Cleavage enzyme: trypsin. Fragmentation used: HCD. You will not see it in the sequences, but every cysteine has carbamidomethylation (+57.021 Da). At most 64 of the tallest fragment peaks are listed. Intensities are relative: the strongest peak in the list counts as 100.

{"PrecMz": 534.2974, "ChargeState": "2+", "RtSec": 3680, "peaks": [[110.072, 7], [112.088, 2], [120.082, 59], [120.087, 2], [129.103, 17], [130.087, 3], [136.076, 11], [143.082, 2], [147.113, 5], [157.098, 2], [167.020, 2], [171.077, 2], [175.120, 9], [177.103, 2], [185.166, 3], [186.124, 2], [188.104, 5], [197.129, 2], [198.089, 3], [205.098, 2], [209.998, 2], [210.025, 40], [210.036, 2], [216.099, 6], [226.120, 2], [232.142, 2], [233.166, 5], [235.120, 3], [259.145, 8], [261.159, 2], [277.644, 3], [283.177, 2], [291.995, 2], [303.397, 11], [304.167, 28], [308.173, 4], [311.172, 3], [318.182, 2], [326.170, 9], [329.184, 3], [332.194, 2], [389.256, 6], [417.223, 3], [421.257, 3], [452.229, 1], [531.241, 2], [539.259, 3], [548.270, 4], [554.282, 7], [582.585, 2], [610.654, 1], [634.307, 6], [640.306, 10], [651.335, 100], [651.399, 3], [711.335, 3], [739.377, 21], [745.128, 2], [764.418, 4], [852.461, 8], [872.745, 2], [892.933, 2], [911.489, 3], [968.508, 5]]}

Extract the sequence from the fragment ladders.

The precursor ion at m/z 534.2974 carries charge 2+, so its neutral mass is 1066.580 Da.

Starting from water plus a proton (19.018), the y series reads from the C-terminus:
y1 175.120: +156.102 = R
y3 417.223: +242.103 = perhaps N + Q (order unknown)
y4 554.282: +137.059 = H
y5 651.335: +97.053 = P
y6 764.418: +113.083 = L/I
y7 911.489: +147.071 = F
y8 968.508: +57.019 = G
From the final y ion to the whole peptide (MH+): 99.08 = V

Reading the b ions from the N-terminus, with a proton (1.007) as the start:
b ion 157.098: +156.091 = perhaps R, or G + V (order unknown)
b ion 304.167: +147.069 = F

So far the sequence reads VGFLPH[gap 242.103]R, with masses in place of the unread parts. L is written for L/I.

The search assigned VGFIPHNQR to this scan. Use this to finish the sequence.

- NQ: calculated 242.102, observed 242.103
The whole peptide comes to 1066.567 Da, against 1066.580 measured.

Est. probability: 90%
Fragment annotation: 110.072 (immonium H), 112.088 (immonium R-NH3), 120.082 (immonium F), 129.103 (a2), 157.098 (b2), 175.120 (y1), 177.103 (internal GF-CO), 205.098 (internal GF), 233.166 (internal FI-CO), 235.120 (internal PH), 261.159 (internal FI), 277.644 (y4^2), 304.167 (b3), 318.182 (internal GFI), 326.170 (y5^2), 417.223 (y3), 554.282 (y4), 634.307 (y5-NH3), 651.335 (y5), 764.418 (y6), 911.489 (y7), 968.508 (y8)
Probable co-eluting peptide: NTIVTSYNR (2+), giving 216.099 (b2), 329.184 (b3), 452.229 (y3), 539.259 (y4), 640.306 (y5), 739.377 (y6), 852.461 (y7)